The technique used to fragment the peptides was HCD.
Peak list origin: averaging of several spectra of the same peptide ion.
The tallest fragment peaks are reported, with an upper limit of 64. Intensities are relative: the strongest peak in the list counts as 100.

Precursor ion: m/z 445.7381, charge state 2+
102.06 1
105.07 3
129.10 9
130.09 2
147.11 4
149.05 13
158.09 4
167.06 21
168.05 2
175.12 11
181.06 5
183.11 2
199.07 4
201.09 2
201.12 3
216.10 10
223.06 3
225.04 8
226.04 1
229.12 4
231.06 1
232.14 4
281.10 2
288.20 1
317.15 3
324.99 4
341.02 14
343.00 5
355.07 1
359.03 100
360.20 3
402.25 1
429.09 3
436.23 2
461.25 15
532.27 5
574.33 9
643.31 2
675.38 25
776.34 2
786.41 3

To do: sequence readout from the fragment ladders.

With a charge of 2+, the precursor at m/z 445.7381 amounts to 889.462 Da as a neutral molecule.

y ladder, starting at 19.018 for water plus a proton, read from the C-terminus:
y1 175.12: +156.10 = R
y2 232.14: +57.02 = G
y3 360.20: +128.06 = Q
y4 461.25: +101.05 = T
y5 574.33: +113.08 = L/I
y6 675.38: +101.05 = T
Subtract the last y ion from the whole peptide (MH+): 215.09 = maybe N + T, or Q + S; order not shown

The b-ion series, read from the N-terminus, with a start of 1.007 (one proton):
b2 216.10: +215.09 = maybe N + T, or Q + S; order not shown
b3 317.15: +101.05 = T

Putting the steps together: {215.09}TLTQGR. This is not a full sequence. L = Leu or Ile.

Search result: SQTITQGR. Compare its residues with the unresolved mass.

215.09: SQ, 215.091 by calculation
Total: 889.462 Da calculated, 889.462 Da from the precursor.

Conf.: 0.99
What each peak is: 675.38 is y6 | 461.25 is y4 | 175.12 is y1 | 216.10 is b2 | 574.33 is y5 | 158.09 is y1-NH3 | 199.07 is b2-NH3 | 232.14 is y2 | 317.15 is b3 | 786.41 is y7-NH3 | 360.20 is y3